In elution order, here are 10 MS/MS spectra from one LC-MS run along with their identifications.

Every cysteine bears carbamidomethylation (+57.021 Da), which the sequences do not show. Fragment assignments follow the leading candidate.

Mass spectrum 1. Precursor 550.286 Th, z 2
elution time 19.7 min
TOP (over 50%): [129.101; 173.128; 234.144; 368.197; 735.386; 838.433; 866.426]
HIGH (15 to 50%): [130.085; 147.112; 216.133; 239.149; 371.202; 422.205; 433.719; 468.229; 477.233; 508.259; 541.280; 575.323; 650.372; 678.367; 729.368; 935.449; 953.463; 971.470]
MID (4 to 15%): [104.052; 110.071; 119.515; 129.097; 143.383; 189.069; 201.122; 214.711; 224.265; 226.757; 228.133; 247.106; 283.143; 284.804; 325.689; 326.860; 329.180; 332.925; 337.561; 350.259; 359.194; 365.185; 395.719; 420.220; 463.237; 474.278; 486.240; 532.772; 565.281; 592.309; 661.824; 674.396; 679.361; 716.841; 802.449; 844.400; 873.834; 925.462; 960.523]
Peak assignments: 147.112 is y1, 234.144 is y2, 365.185 is y3, 422.205 is y4, 592.309 is y6, 729.368 is y7, 844.400 is y8, 371.202 is b3, 508.259 is b4, 565.281 is b5, 283.143 is b5^2+, 678.367 is b6, 735.386 is b7, 368.197 is b7^2+, 866.426 is b8, 433.719 is b8^2+, 953.463 is b9, 477.233 is b9^2+, 129.101 is y1-H2O, 130.085 is y1-NH3, 216.133 is y2-H2O, 239.149 is b2-NH3, 359.194 is b7-H2O^2+, 935.449 is b9-H2O, 468.229 is b9-H2O^2+, 650.372 is a6, 838.433 is a8, 925.462 is a9, 541.280 is prec-H2O^2+, 189.069 is int GM, 228.133 is int GLG, 104.052 is immonium M, 110.071 is immonium H
Candidate: VRDHGLGMSK (firm, 99%)

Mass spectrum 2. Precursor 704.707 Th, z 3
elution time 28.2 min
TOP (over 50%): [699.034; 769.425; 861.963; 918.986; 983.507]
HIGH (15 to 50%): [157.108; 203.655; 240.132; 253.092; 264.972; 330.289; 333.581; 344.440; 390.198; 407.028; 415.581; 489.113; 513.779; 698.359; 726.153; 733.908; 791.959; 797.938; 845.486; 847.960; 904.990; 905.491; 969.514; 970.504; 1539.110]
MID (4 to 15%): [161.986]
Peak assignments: 390.198 is y3, 698.359 is b6, 733.908 is b13^2+, 769.425 is b14^2+, 797.938 is b15^2+, 861.963 is b16^2+, 918.986 is b17^2+, 983.507 is b18^2+, 969.514 is y18-H2O^2+, 699.034 is prec-NH3^3+
Candidate: RQQVGETVRELGLAGQNEK (good, 90%)

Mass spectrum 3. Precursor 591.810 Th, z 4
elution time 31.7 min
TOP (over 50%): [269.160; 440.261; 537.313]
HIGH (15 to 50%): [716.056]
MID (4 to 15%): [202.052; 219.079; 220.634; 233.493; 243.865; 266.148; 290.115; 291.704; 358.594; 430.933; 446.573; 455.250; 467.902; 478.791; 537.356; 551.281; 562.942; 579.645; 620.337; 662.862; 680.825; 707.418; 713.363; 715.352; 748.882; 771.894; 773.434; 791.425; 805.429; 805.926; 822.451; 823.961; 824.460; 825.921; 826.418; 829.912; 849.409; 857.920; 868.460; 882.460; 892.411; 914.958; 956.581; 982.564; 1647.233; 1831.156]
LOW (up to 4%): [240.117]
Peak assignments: 440.261 is y4, 220.634 is y4^2+, 537.313 is y5, 269.160 is y5^2+, 707.418 is y7, 822.451 is y8, 773.434 is y14^2+, 823.961 is y15^2+, 716.056 is y20^3+, 219.079 is b2, 290.115 is b3, 715.352 is b13^2+, 771.894 is b14^2+, 857.920 is b16^2+, 849.409 is b16-NH3^2+, 266.148 is int PPA, 824.460 is y15^2+ M+1
Candidate: AM(ox)AADNKTIGRFHLDGIPPAPR (good, 90%)

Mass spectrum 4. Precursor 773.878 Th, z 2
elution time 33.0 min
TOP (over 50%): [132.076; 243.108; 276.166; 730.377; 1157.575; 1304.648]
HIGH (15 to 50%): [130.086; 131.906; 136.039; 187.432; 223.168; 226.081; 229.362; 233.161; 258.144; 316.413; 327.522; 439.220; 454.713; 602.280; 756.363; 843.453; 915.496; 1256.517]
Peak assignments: 439.220 is y3, 602.280 is y4, 730.377 is y5, 843.453 is y6, 1157.575 is y9, 1304.648 is y10, 243.108 is b2, 130.086 is y1-NH3, 258.144 is y2-H2O, 226.081 is b2-NH3
Candidate: NQFENAIKYYEK (firm, 99%)

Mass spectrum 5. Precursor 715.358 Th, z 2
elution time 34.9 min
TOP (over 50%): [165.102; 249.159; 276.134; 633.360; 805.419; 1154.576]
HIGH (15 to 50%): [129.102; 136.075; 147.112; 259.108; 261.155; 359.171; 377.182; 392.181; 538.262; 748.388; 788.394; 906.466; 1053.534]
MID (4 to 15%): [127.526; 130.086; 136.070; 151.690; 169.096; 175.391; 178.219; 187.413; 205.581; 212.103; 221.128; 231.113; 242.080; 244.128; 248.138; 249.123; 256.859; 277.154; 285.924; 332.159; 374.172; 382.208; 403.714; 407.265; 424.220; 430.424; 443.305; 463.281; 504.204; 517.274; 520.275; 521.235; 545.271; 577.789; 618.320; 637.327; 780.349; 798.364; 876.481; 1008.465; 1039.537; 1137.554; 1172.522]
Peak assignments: 147.112 is y1, 261.155 is y2, 424.220 is y3, 538.262 is y4, 637.327 is y5, 805.419 is y7, 906.466 is y8, 1053.534 is y9, 1154.576 is y10, 577.789 is y10^2+, 276.134 is b2, 377.182 is b3, 129.102 is y1-H2O, 130.086 is y1-NH3, 244.128 is y2-NH3, 521.235 is y4-NH3, 788.394 is y7-NH3, 1137.554 is y10-NH3, 259.108 is b2-NH3, 359.171 is b3-H2O, 248.138 is a2, 169.096 is int PA, 221.128 is int TF-CO, 231.113 is int TF-H2O, 249.123 is int TF, 382.208 is int PAVN, 545.271 is int PAVNY, 136.075 is immonium Y
Candidate: FQTFTPAVNYNK (firm, 99%)

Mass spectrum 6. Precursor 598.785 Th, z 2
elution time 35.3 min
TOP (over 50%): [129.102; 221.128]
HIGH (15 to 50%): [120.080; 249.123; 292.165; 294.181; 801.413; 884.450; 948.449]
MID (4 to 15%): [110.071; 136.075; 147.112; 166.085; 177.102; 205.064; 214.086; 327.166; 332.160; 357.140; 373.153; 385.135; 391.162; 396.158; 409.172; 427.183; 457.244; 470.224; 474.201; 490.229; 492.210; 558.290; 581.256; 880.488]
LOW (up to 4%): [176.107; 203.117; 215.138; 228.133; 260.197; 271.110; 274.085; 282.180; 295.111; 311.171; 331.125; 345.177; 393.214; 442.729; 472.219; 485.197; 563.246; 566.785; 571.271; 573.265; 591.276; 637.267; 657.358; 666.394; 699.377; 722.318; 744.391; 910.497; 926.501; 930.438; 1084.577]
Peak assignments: 166.085 is y1, 294.181 is y2, 457.244 is y3, 558.290 is y4, 657.358 is y5, 744.391 is y6, 801.413 is y7, 948.449 is y8, 249.123 is b2, 396.158 is b3, 884.450 is y8-CH4SO, 930.438 is y8-H2O, 332.160 is b3-CH4SO, 722.318 is b7-H2O, 221.128 is a2, 566.785 is prec-CH4SO^2+, 205.064 is int M(ox)G, 292.165 is int YK, 295.111 is int FM(ox), 345.177 is int GSVT, 391.162 is int M(ox)GSV, 393.214 is int TYK, 120.080 is immonium F, 136.075 is immonium Y
Candidate: TFM(ox)GSVTYKF (firm, 99%)

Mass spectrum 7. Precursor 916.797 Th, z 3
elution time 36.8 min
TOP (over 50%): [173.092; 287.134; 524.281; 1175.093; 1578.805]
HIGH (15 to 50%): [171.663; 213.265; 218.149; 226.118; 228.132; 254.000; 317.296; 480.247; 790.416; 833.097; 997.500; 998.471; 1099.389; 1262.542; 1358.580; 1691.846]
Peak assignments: 218.149 is y2, 480.247 is y4, 997.500 is y8, 1578.805 is y13, 1175.093 is y20^2+, 173.092 is b2, 287.134 is b3, 226.118 is int PQ, 228.132 is int NI
Candidate: TANIAENQKAEPQKDLIQFEDFAK (good, 90%)

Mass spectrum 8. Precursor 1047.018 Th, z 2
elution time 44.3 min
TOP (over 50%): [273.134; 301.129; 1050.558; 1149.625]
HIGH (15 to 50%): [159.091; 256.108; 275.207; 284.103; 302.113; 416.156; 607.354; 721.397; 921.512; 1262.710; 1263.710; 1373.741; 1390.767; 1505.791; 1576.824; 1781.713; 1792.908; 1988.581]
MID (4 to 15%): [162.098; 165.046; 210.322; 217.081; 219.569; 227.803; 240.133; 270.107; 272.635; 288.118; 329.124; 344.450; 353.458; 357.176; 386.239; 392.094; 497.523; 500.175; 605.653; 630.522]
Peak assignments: 275.207 is y2, 607.354 is y5, 721.397 is y6, 921.512 is y8, 1050.558 is y9, 1149.625 is y10, 1262.710 is y11, 1390.767 is y12, 1505.791 is y13, 1576.824 is y14, 1792.908 is y16, 301.129 is b2, 416.156 is b3, 386.239 is y3-NH3, 1373.741 is y12-NH3, 284.103 is b2-NH3, 500.175 is b4-NH3, 273.134 is a2, 217.081 is int DT, 270.107 is int DTA-H2O, 288.118 is int DTA, 302.113 is int WD, 357.176 is int DQL, 159.091 is immonium W, 1263.710 is y11 M+1
Candidate: NWDTADQLVESINGFQKK (firm, 99%)

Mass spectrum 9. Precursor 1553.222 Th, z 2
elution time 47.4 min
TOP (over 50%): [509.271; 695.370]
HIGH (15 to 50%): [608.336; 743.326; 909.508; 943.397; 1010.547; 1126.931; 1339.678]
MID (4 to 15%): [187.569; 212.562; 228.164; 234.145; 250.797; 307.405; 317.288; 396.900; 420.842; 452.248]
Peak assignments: 234.145 is y2, 452.248 is y4, 509.271 is y5, 608.336 is y6, 695.370 is y7, 909.508 is y9, 1010.547 is y10, 1339.678 is y13, 943.397 is b10-H2O
Candidate: AEADSDLTGTFSSEANGINNTTTISVGAFSK (good, 90%)

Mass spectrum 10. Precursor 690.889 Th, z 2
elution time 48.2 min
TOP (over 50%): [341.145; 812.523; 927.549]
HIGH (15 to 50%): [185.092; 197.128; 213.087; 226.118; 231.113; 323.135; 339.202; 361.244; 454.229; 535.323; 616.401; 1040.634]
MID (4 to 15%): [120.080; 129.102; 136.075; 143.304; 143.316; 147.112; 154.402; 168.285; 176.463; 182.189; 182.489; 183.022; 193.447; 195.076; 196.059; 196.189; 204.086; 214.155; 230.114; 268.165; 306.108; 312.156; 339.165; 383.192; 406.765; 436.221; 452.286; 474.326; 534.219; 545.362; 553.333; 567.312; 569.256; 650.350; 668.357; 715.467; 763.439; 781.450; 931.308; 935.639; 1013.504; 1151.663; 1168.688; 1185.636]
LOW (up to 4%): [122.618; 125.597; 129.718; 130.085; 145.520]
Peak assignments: 147.112 is y1, 361.244 is y3, 474.326 is y4, 545.362 is y5, 616.401 is y6, 715.467 is y7, 812.523 is y8, 406.765 is y8^2+, 927.549 is y9, 1040.634 is y10, 1168.688 is y11, 213.087 is b2, 341.145 is b3, 454.229 is b4, 569.256 is b5, 129.102 is y1-H2O, 130.085 is y1-NH3, 1151.663 is y11-NH3, 195.076 is b2-H2O, 323.135 is b3-H2O, 436.221 is b4-H2O, 185.092 is a2, 197.128 is int PV, 226.118 is int PQ, 268.165 is int PVA, 312.156 is int DPV, 339.202 is int PQI, 383.192 is int DPVA, 452.286 is int PVAAL, 553.333 is int PVAALT, 650.350 is int PQIDPV
Candidate: DPQIDPVAALTLK (firm, 99%)

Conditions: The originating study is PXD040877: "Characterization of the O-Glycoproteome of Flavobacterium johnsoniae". The material is from Flavobacterium johnsoniae UW101. Recorded for this sample: strain: UW101; extract: SDS-PAGE gel bands, trypsin digest. The proteins were cleaved with trypsin. MS/MS acquired on Orbitrap Fusion Lumos.